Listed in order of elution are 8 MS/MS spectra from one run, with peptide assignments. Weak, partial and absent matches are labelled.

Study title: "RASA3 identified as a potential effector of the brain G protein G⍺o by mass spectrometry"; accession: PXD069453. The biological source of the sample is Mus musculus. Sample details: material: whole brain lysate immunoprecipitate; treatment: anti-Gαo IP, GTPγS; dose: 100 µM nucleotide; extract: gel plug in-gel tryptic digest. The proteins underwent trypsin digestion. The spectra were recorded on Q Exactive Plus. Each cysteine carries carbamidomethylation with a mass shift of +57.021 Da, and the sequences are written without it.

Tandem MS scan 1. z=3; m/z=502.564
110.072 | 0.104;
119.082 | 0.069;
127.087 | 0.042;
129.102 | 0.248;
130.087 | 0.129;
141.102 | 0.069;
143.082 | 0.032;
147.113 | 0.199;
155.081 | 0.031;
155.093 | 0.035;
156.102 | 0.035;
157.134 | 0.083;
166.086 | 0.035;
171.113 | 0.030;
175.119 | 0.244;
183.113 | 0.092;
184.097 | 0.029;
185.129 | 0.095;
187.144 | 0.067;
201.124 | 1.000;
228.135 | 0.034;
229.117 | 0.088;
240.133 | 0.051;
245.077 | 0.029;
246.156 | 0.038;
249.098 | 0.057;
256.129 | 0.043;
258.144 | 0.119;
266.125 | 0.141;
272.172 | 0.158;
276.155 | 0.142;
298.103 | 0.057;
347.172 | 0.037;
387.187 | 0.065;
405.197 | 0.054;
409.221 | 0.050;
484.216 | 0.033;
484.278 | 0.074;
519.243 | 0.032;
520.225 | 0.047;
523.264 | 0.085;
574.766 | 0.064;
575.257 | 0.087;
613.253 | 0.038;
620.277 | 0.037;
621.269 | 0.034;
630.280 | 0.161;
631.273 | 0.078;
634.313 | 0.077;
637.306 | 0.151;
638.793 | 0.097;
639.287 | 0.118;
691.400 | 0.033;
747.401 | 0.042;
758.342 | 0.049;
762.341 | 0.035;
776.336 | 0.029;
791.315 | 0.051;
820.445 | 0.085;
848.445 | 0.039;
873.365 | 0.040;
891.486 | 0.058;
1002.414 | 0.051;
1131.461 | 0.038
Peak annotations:
* 129.102 = y1-H2O+
* 130.087 = y1-NH3+
* 147.113 = y1+
* 201.124 = a2+
* 229.117 = b2+
* 245.077 = internal-DE
* 258.144 = y2-H2O+
* 276.155 = y2+
* 387.187 = y3-H2O+
* 405.197 = y3+
* 519.243 = y4+
* 574.766 = y9++
* 630.280 = y5-NH3+
* 638.793 = y10++
* 758.342 = y6-H2O+
* 776.336 = y6+
* 873.365 = y7-H2O+
ID: DLQTRDEQNEEK selected as M+1
P(correct): 40%
Next best: DLQ(deam)TRDEQNEEK (confidence 25%); DLQTRDEQN(deam)EEK (confidence 20%); other (confidence 15%)
Organism: Mus musculus
Neutral mass: 1504.670 Da (M+1 peak)

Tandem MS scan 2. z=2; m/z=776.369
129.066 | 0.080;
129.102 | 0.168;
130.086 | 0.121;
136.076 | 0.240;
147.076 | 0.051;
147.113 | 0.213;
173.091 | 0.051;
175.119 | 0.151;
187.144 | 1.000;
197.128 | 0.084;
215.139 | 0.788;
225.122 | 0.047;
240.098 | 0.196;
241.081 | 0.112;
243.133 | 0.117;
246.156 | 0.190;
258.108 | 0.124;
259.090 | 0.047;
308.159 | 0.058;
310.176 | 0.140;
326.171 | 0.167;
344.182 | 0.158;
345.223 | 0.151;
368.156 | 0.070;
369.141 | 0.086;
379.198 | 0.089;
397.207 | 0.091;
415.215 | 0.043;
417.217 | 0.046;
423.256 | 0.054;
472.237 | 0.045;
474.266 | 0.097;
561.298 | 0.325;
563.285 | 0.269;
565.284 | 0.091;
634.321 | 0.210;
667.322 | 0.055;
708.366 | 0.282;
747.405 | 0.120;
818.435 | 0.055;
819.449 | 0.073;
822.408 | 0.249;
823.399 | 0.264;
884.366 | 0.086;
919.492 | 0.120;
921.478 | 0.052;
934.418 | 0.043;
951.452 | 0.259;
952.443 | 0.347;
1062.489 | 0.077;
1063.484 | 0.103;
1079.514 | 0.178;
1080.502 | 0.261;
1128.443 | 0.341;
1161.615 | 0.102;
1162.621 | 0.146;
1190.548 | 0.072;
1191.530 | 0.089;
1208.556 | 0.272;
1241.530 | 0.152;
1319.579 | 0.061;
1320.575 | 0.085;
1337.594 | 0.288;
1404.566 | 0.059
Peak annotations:
* 175.119 = y1+
* 187.144 = a2+
* 197.128 = b2-H2O+
* 215.139 = b2+
* 225.122 = internal-LE-H2O
* 240.098 = internal-EQ-H2O
* 241.081 = internal-Q(deam)E-H2O
* 243.133 = internal-LE
* 246.156 = y2+
* 258.108 = internal-EQ
* 259.090 = internal-Q(deam)E
* 326.171 = b3-H2O+
* 344.182 = b3+
* 345.223 = y3+
* 472.237 = b4+
* 474.266 = y4+
* 561.298 = y5+
* 708.366 = y6+
* 822.408 = y7+
* 934.418 = y8-NH3+
* 951.452 = y8+
* 1062.489 = y9-H2O+
* 1080.502 = y9+
* 1190.548 = y10-H2O+
* 1191.530 = y10-NH3+
* 1208.556 = y10+
* 1319.579 = y11-H2O+
* 1320.575 = y11-NH3+
* 1337.594 = y11+
ID: TLEQQ(deam)ENFSEVAR
P(correct): 50%
Next best: TLEQQEN(deam)FSEVAR (confidence 45%)
The peaks do not settle the modification site.
Organism: Mus musculus
Neutral mass: 1550.723 Da

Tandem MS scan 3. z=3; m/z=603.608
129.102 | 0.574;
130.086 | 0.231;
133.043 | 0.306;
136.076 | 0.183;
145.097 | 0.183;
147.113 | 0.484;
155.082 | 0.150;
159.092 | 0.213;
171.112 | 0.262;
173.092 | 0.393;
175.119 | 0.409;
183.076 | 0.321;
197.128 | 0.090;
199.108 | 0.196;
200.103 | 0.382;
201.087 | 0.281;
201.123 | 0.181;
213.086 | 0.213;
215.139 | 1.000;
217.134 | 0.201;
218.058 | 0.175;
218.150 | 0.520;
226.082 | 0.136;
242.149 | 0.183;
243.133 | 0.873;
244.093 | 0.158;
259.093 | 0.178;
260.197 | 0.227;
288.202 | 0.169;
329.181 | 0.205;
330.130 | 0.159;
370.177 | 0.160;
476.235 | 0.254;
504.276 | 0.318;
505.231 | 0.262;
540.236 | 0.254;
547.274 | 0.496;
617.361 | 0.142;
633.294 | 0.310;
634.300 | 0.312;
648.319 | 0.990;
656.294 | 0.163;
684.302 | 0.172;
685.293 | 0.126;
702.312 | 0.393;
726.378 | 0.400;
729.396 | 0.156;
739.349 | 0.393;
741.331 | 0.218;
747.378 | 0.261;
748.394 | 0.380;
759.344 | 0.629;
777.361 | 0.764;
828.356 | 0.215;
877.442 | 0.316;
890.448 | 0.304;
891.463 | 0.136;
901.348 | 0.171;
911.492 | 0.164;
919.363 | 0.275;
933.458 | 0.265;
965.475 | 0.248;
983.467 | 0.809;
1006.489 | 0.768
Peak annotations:
* 129.102 = y1-H2O+
* 130.086 = y1-NH3+
* 133.043 = Imm-C(cam)
* 147.113 = y1+
* 171.112 = b1+
* 201.123 = y2-NH3+
* 218.150 = y2+
* 329.181 = y3-H2O+
* 330.130 = internal-AEE
* 476.235 = y4+
* 547.274 = y5+
* 648.319 = y6+
* 684.302 = b6-H2O+
* 702.312 = b6+
* 777.361 = y7+
* 890.448 = y8+
* 901.348 = b8-H2O+
* 919.363 = b8+
ID: (ac)-KMEDGVGCLETAEEAK
P(correct): 85%
Next best: other (confidence 15%)
Formula: C73H121N19O30S2
Monoisotopic mass: 1807.7968 Da
Organism: Mus musculus
Neutral mass: 1807.802 Da
Stretches of unproven order: M2-V6, G7-C8

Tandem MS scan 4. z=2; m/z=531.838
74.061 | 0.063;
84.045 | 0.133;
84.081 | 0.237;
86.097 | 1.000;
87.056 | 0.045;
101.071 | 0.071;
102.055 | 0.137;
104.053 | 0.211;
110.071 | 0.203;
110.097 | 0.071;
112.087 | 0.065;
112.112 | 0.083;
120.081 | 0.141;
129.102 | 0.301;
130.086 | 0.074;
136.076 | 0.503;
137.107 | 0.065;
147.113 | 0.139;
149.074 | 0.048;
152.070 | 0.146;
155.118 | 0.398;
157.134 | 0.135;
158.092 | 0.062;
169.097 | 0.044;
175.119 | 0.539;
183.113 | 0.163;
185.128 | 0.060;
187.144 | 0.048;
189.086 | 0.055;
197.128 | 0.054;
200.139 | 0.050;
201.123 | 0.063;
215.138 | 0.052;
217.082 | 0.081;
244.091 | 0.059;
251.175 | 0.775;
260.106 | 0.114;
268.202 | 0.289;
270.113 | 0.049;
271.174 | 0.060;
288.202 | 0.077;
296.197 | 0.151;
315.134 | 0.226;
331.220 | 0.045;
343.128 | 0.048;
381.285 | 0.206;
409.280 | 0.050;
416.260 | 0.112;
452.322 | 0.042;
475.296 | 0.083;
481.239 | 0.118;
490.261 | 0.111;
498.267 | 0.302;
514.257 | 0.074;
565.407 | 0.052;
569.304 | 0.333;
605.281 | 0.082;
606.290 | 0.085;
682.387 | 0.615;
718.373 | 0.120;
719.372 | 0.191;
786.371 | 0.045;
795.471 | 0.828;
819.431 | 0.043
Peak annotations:
* 84.045 = Imm-E-H2O
* 84.081 = Imm-K-NH3
* 86.097 = Imm-L/I
* 102.055 = Imm-E
* 112.087 = Imm-R-NH3
* 112.112 = a1+
* 157.134 = internal-IA-CO
* 158.092 = y1-NH3+
* 169.097 = internal-AP
* 175.119 = y1+
* 185.128 = internal-IA
* 251.175 = b2-NH3+
* 268.202 = b2+
* 381.285 = b3+
* 481.239 = y4-NH3+
* 498.267 = y4+
* 565.407 = b5+
* 569.304 = y5+
* 682.387 = y6+
* 795.471 = y7+
ID: (+26)-IKIIAPPER
P(correct): 80%
Next best: other (confidence 20%)
Neutral mass: 1061.661 Da

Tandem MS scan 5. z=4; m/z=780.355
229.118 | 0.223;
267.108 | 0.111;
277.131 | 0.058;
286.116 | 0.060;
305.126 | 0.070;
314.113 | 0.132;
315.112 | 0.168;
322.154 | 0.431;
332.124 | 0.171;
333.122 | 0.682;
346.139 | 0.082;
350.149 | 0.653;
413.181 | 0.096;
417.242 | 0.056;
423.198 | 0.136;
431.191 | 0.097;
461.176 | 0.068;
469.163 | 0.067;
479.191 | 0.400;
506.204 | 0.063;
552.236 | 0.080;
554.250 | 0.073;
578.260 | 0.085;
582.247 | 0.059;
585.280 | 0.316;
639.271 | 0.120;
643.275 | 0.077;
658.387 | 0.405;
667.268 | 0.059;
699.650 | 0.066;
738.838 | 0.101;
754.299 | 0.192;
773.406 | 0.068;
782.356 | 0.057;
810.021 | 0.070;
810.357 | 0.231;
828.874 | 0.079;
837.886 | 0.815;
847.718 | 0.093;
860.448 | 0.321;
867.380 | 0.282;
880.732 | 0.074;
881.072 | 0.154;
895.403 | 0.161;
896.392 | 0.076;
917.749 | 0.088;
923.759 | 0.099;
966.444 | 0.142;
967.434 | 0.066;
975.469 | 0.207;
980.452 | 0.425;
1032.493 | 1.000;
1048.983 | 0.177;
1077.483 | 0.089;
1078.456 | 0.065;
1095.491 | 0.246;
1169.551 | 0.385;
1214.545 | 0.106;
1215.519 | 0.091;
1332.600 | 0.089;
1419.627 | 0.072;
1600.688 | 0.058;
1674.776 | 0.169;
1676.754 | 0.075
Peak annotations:
* 229.118 = internal-EV
* 267.108 = internal-EH
* 314.113 = internal-W(ox)E-H2O
* 322.154 = a2+
* 332.124 = internal-W(ox)E
* 350.149 = b2+
* 413.181 = internal-W(ox)EV-H2O
* 417.242 = y3+
* 423.198 = internal-HGID
* 431.191 = internal-W(ox)EV
* 461.176 = b3-H2O+
* 469.163 = internal-SDEH
* 479.191 = b3+
* 578.260 = b4+
* 585.280 = y10++
* 658.387 = y5+
* 699.650 = y19+++
* 738.838 = y13++
* 773.406 = y6+
* 810.021 = y22+++
* 828.874 = y15-H2O++
* 837.886 = y15++
* 847.718 = y23+++
* 860.448 = y7+
* 880.732 = y24+++
* 881.072 = y24+++ M+1
* 895.403 = y16++
* 923.759 = y25+++
* 975.469 = y8+
* 980.452 = y18++
* 1032.493 = y9+
* 1048.983 = y19++
* 1169.551 = y10+
* 1214.545 = y22++
* 1332.600 = y11+
* 1419.627 = y12+
* 1674.776 = y15+
ID: FW(ox)EVISDEHGIDPTGSYHGDSDLQLER
P(correct): 75%
Next best: other (confidence 25%)
Neutral mass: 3117.391 Da

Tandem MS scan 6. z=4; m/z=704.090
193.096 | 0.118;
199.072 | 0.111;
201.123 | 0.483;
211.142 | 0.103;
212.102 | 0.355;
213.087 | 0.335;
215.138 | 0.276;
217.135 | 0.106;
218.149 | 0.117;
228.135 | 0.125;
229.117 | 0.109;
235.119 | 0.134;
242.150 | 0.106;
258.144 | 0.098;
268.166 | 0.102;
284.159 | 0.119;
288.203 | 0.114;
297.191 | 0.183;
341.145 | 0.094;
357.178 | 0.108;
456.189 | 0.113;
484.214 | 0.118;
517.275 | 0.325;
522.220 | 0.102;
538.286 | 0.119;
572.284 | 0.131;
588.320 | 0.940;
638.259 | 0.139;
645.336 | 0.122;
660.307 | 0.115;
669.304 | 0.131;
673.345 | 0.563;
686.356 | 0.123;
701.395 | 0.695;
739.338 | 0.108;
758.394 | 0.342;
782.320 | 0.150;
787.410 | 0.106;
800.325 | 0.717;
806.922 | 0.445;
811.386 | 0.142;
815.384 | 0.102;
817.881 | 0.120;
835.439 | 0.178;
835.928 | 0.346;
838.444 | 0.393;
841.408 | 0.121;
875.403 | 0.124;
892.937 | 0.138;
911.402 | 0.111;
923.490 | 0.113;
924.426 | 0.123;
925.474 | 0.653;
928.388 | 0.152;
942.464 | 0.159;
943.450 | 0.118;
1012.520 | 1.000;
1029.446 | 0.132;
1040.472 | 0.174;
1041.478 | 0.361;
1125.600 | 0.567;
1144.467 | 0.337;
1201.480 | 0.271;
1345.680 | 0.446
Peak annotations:
* 201.123 = internal-LS
* 212.102 = internal-GPG
* 213.087 = internal-DP
* 228.135 = internal-GLG
* 229.117 = internal-VE
* 268.166 = internal-PGL
* 341.145 = internal-PDQ
* 456.189 = b7-NH3++
* 484.214 = internal-RDPD
* 517.275 = y4+
* 538.286 = y15+++
* 588.320 = y5+
* 673.345 = y12++
* 701.395 = y6+
* 758.394 = y14++
* 782.320 = b6-H2O+
* 800.325 = b6+
* 806.922 = y15++
* 835.439 = y16++
* 838.444 = y7+
* 892.937 = y17++
* 925.474 = y8+
* 928.388 = b7+
* 1012.520 = y9+
* 1029.446 = b8+
* 1125.600 = y10+
* 1144.467 = b9+
* 1201.480 = b10+
* 1345.680 = y12+
ID: NW(ox)RDPDQTDGPGLGYLSSHIANVER
P(correct): 65%
Next best: NWRDP(ox)DQTDGPGLGYLSSHIANVER (confidence 10%); other (confidence 25%)
The peaks do not settle the modification site.
Neutral mass: 2812.331 Da

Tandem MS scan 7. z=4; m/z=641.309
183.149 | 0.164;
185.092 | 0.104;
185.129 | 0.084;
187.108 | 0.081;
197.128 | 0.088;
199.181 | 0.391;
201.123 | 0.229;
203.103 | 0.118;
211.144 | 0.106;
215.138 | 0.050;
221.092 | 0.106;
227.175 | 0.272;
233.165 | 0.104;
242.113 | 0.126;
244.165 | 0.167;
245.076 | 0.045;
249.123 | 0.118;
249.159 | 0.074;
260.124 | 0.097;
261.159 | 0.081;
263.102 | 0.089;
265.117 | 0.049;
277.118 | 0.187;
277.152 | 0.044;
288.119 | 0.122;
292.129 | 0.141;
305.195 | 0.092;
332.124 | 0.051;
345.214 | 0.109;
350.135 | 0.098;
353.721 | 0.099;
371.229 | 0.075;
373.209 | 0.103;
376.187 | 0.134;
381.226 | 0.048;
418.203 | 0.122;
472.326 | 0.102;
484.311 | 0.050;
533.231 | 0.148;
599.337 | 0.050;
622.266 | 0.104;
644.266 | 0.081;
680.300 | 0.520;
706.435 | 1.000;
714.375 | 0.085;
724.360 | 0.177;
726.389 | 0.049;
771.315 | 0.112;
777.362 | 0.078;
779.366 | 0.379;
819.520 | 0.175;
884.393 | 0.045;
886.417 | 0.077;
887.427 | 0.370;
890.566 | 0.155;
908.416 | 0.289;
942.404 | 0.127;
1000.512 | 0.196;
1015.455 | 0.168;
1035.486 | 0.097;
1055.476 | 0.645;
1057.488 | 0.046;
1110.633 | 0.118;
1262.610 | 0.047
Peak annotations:
* 244.165 = y2+
* 371.229 = b3+
* 381.226 = y3+
* 484.311 = b4+
* 599.337 = b5+
* 714.375 = b6+
* 724.360 = y6+
* 886.417 = b8+
* 887.427 = y7+
* 1000.512 = y8+
* 1015.455 = b9+
* 1262.610 = y10+
ID: KIEIDN(deam)GDELTADFLYDEVHPK
P(correct): 98%
Next best: none in contention
Formula: C114H172N26O41
Monoisotopic mass: 2561.2173 Da
Organism: Mus musculus
Neutral mass: 2561.207 Da
Stretches of unproven order: K1-E3, G7-D8, L10-A12, D13-F14, D17-V19, P21-K22

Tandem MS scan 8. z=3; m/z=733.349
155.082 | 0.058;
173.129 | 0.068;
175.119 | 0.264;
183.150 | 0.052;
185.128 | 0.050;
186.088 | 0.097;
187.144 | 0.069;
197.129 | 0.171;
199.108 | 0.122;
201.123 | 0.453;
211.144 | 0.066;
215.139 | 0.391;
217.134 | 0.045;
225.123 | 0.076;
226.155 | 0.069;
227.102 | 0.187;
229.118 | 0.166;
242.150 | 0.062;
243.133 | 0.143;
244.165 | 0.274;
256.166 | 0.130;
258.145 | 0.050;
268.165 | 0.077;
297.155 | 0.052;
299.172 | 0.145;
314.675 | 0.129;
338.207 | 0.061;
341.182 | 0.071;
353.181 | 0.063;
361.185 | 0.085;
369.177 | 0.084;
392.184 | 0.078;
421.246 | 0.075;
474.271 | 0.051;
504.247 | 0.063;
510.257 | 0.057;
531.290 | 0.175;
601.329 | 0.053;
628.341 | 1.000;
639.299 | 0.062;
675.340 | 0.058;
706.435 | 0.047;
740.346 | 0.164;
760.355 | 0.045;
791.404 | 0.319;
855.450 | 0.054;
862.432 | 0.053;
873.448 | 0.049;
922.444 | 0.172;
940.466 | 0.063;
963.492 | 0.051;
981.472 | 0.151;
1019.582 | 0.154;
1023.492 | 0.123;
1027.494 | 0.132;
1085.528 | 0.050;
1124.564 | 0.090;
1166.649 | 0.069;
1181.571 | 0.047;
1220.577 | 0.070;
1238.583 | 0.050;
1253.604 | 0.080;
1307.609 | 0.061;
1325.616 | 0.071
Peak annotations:
* 155.082 = internal-PG
* 175.119 = y1+
* 185.128 = internal-IA
* 201.123 = a2+
* 229.118 = b2+
* 242.150 = internal-GIA
* 258.145 = internal-LSG
* 268.165 = internal-PGI
* 314.675 = y6++
* 361.185 = y3+
* 369.177 = internal-AN(-nh3)TV
* 392.184 = b3+
* 474.271 = y4+
* 531.290 = y5+
* 628.341 = y6+
* 760.355 = b7+
* 791.404 = y7+
* 873.448 = b8+
* 922.444 = y8+
* 1023.492 = y9+
* 1181.571 = y11+
* 1220.577 = y12-H2O+
* 1238.583 = y12+
* 1307.609 = y13-H2O+
* 1325.616 = y13+
ID: DLYAN(-nh3)TVLSGGTTMYPGIADR
P(correct): 35%
Next best: DLYAN(-nh3)TVLSGGTTMYPGLADR (confidence 35%); other (confidence 30%)
I/L variants: identical fragment masses.
Neutral mass: 2197.025 Da